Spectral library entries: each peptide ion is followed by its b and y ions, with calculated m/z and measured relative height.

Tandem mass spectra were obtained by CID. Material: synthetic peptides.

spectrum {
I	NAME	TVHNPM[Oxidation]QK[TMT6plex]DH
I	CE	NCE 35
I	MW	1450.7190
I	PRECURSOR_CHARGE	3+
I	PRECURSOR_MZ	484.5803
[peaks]
156.077 = 6% "y1+"
201.123 = 6% "b2+"
271.104 = 3% "y2+"
338.182 = 15% "b3+"
378.714 = 3% "y4++"
452.225 = 21% "b4+"
500.758 = 48% "y6++"
549.278 = 18% "b5+"
557.779 = 58% "y7++"
591.319 = 9% "b8++"
626.309 = 100% "y8++"
648.832 = 15% "b9++"
}

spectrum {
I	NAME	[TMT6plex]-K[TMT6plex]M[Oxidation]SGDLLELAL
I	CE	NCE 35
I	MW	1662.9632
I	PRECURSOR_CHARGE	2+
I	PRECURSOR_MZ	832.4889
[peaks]
497.276 = 22% "b5++"
553.818 = 7% "b6++"
587.428 = 2% "b1+"
610.360 = 18% "b7++"
674.881 = 61% "b8++"
731.423 = 100% "b9++"
734.464 = 27% "b2+"
766.942 = 100% "b10++"
993.544 = 4% "b5+"
1106.628 = 2% "b6+"
1219.712 = 3% "b7+"
1348.755 = 2% "b8+"
}

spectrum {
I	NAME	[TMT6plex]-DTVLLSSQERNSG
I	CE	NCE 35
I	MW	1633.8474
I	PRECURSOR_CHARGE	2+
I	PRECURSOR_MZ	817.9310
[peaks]
345.197 = 47% "b1+"
433.215 = 22% "y4+"
446.245 = 32% "b2+"
545.313 = 60% "b3+"
562.258 = 6% "y5+"
658.397 = 100% "b4+"
679.878 = 42% "b10++"
690.317 = 8% "y6+"
736.899 = 24% "b11++"
771.481 = 82% "b5+"
777.349 = 29% "y7+"
780.415 = 42% "b12++"
858.513 = 26% "b6+"
864.381 = 74% "y8+"
945.545 = 6% "b7+"
977.465 = 58% "y9+"
1073.604 = 17% "b8+"
1090.549 = 68% "y10+"
1189.617 = 23% "y11+"
1202.647 = 22% "b9+"
1290.665 = 59% "y12+"
1358.748 = 1% "b10+"
}

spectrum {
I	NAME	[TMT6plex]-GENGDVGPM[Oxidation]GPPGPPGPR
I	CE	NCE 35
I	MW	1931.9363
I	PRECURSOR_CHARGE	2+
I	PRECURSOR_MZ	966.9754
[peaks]
416.234 = 8% "b2+"
523.299 = 6% "y5+"
530.277 = 6% "b3+"
587.299 = 4% "b4+"
677.373 = 4% "y7+"
702.326 = 100% "b5+"
774.426 = 17% "y8+"
801.394 = 19% "b6+"
831.447 = 15% "y9+"
858.415 = 13% "b7+"
1075.535 = 4% "y11+"
1102.504 = 4% "b9+"
1132.557 = 9% "y12+"
1159.525 = 4% "b10+"
1231.625 = 17% "y13+"
1346.652 = 2% "y14+"
}

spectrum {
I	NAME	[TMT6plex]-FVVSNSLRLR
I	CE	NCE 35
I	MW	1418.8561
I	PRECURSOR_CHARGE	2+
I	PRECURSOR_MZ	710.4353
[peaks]
288.203 = 12% "y2+"
377.239 = 56% "b1+"
423.251 = 4% "y7++"
444.304 = 8% "y3+"
472.785 = 4% "y8++"
476.307 = 71% "b2+"
522.320 = 6% "y9++"
557.388 = 6% "y4+"
566.837 = 69% "b8++"
575.375 = 100% "b3+"
623.379 = 79% "b9++"
644.420 = 25% "y5+"
662.407 = 23% "b4+"
758.463 = 15% "y6+"
776.450 = 23% "b5+"
845.495 = 38% "y7+"
863.482 = 19% "b6+"
944.564 = 33% "y8+"
976.567 = 17% "b7+"
1043.632 = 29% "y9+"
1132.668 = 23% "b8+"
1245.752 = 44% "b9+"
}

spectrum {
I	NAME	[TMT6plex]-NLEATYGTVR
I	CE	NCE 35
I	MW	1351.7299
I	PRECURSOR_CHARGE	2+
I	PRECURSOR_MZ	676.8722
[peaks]
274.187 = 6% "y2+"
344.213 = 58% "b1+"
375.235 = 10% "y3+"
384.206 = 3% "y7++"
432.257 = 10% "y4+"
448.727 = 7% "y8++"
457.297 = 38% "b2+"
505.269 = 5% "y9++"
586.340 = 100% "b3+"
595.320 = 24% "y5+"
657.377 = 67% "b4+"
696.367 = 21% "y6+"
758.425 = 49% "b5+"
767.405 = 93% "y7+"
896.447 = 59% "y8+"
921.488 = 27% "b6+"
978.509 = 41% "b7+"
1009.531 = 47% "y9+"
1079.557 = 36% "b8+"
1178.625 = 24% "b9+"
}

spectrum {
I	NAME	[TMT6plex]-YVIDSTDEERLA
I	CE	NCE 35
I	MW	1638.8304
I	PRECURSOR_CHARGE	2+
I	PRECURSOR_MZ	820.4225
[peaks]
359.240 = 8% "y3+"
417.204 = 1% "y7++"
460.720 = 1% "y8++"
488.283 = 25% "y4+"
518.233 = 1% "y9++"
574.775 = 3% "y10++"
605.386 = 22% "b3+"
617.325 = 52% "y5+"
624.309 = 2% "y11++"
719.357 = 64% "b10++"
720.413 = 97% "b4+"
732.352 = 18% "y6+"
775.899 = 100% "b11++"
807.445 = 6% "b5+"
833.400 = 4% "y7+"
908.493 = 7% "b6+"
920.432 = 87% "y8+"
1023.520 = 47% "b7+"
1035.459 = 22% "y9+"
1152.562 = 33% "b8+"
1281.605 = 13% "b9+"
}

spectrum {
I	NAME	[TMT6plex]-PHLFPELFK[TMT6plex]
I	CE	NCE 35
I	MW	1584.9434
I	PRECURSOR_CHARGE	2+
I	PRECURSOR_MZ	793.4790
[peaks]
376.276 = 14% "y1+"
464.282 = 31% "b2+"
475.768 = 2% "b6++"
523.344 = 12% "y2+"
577.366 = 51% "b3+"
636.428 = 19% "y3+"
724.434 = 65% "b4+"
765.471 = 15% "y4+"
821.487 = 13% "b5+"
862.524 = 100% "y5+"
950.530 = 12% "b6+"
1009.592 = 60% "y6+"
1063.614 = 5% "b7+"
1122.676 = 17% "y7+"
1210.682 = 6% "b8+"
1259.735 = 6% "y8+"
}